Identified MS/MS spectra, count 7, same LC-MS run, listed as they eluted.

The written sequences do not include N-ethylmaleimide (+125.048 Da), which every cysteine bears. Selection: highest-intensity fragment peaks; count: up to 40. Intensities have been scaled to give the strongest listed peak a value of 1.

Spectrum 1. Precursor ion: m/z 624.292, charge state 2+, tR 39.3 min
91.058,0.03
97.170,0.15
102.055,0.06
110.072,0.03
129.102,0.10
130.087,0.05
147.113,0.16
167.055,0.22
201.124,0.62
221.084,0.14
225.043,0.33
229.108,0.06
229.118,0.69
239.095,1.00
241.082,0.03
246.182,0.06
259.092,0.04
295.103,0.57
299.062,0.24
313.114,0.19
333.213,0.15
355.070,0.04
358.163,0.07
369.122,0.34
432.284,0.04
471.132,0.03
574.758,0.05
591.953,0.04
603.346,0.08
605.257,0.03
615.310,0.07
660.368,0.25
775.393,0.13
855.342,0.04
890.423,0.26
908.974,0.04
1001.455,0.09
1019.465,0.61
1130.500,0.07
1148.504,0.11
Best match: VEEDDGGNVSVK
Confidence in the match: 0.99
PTMs: none; Chemical formula: C50H82N14O23; Theoretical neutral mass: 1246.5677 Da; Bonds covered: 10 of 11; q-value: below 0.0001
Labelled peaks: 229.118 -> b2; 201.124 -> a2; 1019.465 -> y10; 890.423 -> y9; 660.368 -> y7; 147.113 -> y1; 333.213 -> y3; 775.393 -> y8; 1148.504 -> y11; 129.102 -> y1-H2O; 1001.455 -> y10-H2O; 603.346 -> y6; 1130.500 -> y11-H2O; 358.163 -> b3; 102.055 -> imm. E; 246.182 -> y2; 130.087 -> y1-NH3; 574.758 -> y11 2+; 432.284 -> y4; 259.092 -> int(EE); 241.082 -> int(EE-H2O)

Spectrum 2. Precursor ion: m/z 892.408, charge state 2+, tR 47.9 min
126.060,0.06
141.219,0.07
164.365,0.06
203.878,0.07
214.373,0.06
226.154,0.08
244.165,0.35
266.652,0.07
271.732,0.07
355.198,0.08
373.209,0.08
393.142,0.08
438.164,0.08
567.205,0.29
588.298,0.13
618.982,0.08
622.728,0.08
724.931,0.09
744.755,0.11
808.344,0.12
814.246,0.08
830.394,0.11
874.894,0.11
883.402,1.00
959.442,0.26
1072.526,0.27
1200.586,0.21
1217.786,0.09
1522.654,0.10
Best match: QPDNEQLENQSQEPK
Confidence in the match: 0.99
PTMs: none; Chemical formula: C72H114N22O31; Theoretical neutral mass: 1782.8020 Da; Bonds covered: 7 of 14; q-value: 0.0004
Labelled peaks: 883.402 -> precursor-H2O 2+; 244.165 -> y2; 567.205 -> b5-NH3; 1072.526 -> y9; 959.442 -> y8; 1200.586 -> y10; 588.298 -> y5; 808.344 -> b7-NH3; 830.394 -> y7; 438.164 -> b4-NH3; 355.198 -> y3-H2O; 373.209 -> y3; 226.154 -> y2-H2O

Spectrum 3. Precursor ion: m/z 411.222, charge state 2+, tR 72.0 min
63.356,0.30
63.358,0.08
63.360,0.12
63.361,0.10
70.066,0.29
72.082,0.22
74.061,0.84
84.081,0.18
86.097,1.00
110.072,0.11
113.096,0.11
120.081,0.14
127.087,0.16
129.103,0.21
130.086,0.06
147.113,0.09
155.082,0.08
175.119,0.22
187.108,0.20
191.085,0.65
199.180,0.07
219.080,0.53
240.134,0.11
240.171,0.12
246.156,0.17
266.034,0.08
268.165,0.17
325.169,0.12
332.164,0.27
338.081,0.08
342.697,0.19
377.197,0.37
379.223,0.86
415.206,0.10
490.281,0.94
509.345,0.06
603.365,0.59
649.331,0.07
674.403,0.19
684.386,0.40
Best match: M(ox)AILMAR
Confidence in the match: 0.99
PTMs: oxidation on M1; Chemical formula: C34H64N10O9S2; Theoretical neutral mass: 820.4299 Da; Bonds covered: 6 of 6; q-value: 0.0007
Labelled peaks: 86.097 -> imm. L/I; 490.281 -> y4; 379.223 -> precursor-CH4SO 2+; 191.085 -> a2; 603.365 -> y5; 219.080 -> b2; 377.197 -> y3; 332.164 -> b3; 175.119 -> y1; 674.403 -> y6; 268.165 -> b3-CH4SO; 246.156 -> y2; 155.082 -> b2-CH4SO

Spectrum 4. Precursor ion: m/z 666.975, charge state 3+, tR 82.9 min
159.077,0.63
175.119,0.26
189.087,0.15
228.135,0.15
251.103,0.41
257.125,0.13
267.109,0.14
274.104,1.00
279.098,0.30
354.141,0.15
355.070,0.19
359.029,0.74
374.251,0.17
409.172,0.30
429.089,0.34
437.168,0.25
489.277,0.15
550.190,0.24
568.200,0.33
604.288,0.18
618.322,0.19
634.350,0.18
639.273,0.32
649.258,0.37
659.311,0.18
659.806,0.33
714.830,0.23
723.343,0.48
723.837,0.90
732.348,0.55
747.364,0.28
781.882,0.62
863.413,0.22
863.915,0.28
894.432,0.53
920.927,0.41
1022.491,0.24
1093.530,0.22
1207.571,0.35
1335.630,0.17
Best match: SADYVQQNAQFEEDAKR
Confidence in the match: 0.99
PTMs: none; Chemical formula: C84H127N25O32; Theoretical neutral mass: 1997.9079 Da; Bonds covered: 14 of 16; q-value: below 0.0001
Labelled peaks: 274.104 -> b3; 723.837 -> y12-NH3 2+; 159.077 -> b2; 781.882 -> y13 2+; 732.348 -> y12 2+; 894.432 -> y7; 723.343 -> y12-H2O 2+; 251.103 -> int(DY-CO); 920.927 -> y15 2+; 1207.571 -> y10; 659.806 -> y11-NH3 2+; 409.172 -> a4; 279.098 -> int(DY); 747.364 -> y6; 863.915 -> y14 2+ 13C; 175.119 -> y1; 437.168 -> b4; 1022.491 -> y8; 863.413 -> y14 2+; 1093.530 -> y9; 618.322 -> y5; 659.311 -> y11-H2O 2+; 604.288 -> y10 2+; 1335.630 -> y11; 374.251 -> y3; 489.277 -> y4; 228.135 -> int(VQ); 257.125 -> int(QQ)

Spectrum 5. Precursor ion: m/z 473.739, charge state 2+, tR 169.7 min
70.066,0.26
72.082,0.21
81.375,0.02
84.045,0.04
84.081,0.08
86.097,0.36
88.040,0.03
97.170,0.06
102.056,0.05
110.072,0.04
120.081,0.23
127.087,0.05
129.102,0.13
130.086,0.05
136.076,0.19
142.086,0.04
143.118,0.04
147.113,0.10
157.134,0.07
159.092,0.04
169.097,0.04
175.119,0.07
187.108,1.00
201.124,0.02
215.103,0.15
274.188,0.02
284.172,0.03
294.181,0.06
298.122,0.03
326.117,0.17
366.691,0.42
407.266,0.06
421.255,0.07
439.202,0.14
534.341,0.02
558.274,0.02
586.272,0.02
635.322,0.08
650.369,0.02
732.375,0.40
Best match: DVPCIFK
Confidence in the match: 0.99
PTMs: only the fixed ones; Chemical formula: C44H67N9O12S; Theoretical neutral mass: 945.4630 Da; Bonds covered: 5 of 6; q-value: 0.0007
Labelled peaks: 187.108 -> a2; 366.691 -> y5 2+; 732.375 -> y5; 86.097 -> imm. L/I; 70.066 -> imm. P; 120.081 -> imm. F; 72.082 -> imm. V; 326.117 -> int(PC); 215.103 -> b2; 439.202 -> int(PCI); 129.102 -> y1-H2O; 147.113 -> y1; 635.322 -> y4; 84.081 -> imm. K-NH3; 294.181 -> y2; 407.266 -> y3; 130.086 -> y1-NH3; 298.122 -> int(PC-CO); 88.040 -> a1; 586.272 -> int(PCIF)

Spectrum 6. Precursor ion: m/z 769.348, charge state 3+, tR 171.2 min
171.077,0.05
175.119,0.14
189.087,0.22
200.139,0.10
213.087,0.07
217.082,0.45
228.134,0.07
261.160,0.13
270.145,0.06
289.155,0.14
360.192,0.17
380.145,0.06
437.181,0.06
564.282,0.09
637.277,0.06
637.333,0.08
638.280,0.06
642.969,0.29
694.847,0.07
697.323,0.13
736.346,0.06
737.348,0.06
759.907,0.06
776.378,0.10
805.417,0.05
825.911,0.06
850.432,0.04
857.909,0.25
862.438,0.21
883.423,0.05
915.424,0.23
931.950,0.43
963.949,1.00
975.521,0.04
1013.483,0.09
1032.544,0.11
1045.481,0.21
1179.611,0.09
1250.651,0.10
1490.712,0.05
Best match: SEYPDYYDIIREPIDM(ox)DR
Confidence in the match: 0.99
PTMs: oxidation on M16; Chemical formula: C101H148N24O36S; Theoretical neutral mass: 2305.0209 Da; Bonds covered: 9 of 17; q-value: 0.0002
Labelled peaks: 963.949 -> y15 2+; 217.082 -> b2; 931.950 -> y15-CH4SO 2+; 642.969 -> y15 3+; 857.909 -> y13 2+; 915.424 -> y14 2+; 189.087 -> a2; 1045.481 -> y16 2+; 175.119 -> y1; 697.323 -> y16 3+; 776.378 -> y12 2+; 1013.483 -> y16-CH4SO 2+; 637.333 -> y10 2+; 213.087 -> int(PD); 694.847 -> y11 2+; 437.181 -> y3; 380.145 -> b3; 825.911 -> y13-CH4SO 2+; 883.423 -> y14-CH4SO 2+

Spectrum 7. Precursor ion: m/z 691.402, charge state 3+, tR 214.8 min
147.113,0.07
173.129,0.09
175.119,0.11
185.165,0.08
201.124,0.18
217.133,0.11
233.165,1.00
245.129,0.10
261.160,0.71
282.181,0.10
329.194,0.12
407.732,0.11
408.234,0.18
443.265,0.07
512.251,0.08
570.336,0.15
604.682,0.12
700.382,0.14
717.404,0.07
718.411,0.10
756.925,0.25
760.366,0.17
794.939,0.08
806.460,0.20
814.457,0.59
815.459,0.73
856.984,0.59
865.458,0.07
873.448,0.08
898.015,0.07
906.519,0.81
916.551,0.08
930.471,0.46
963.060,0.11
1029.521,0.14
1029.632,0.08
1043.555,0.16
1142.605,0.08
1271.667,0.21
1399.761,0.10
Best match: FLVTVIKDLLGLCEQKK
Confidence in the match: 0.99
PTMs: only the fixed ones; Chemical formula: C96H162N22O26S; Theoretical neutral mass: 2071.1751 Da; Bonds covered: 13 of 16; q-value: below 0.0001
Labelled peaks: 233.165 -> a2; 906.519 -> y15 2+; 261.160 -> b2; 856.984 -> y14 2+; 930.471 -> y7; 756.925 -> y12 2+; 1271.667 -> y10; 806.460 -> y13 2+; 201.124 -> int(VT); 760.366 -> y5; 1043.555 -> y8; 700.382 -> y11 2+; 604.682 -> y15 3+; 963.060 -> y16 2+; 1399.761 -> y11; 173.129 -> int(VT-CO); 1029.632 -> b9; 873.448 -> y6; 512.251 -> int(LGLC); 916.551 -> b8; 147.113 -> y1; 443.265 -> b4-H2O

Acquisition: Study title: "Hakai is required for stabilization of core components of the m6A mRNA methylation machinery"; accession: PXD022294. The specimen is from Drosophila melanogaster. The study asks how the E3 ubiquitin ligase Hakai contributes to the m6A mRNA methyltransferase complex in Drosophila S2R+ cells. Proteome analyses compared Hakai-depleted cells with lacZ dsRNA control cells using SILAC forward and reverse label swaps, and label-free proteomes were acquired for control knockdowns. Recorded for this sample: strain: S2R+; material: cells; genotype: control knockdown (lacZ dsRNA). Cleaved with trypsin. The peptide ions were fragmented by HCD; the mass spectrometer was Q Exactive Plus.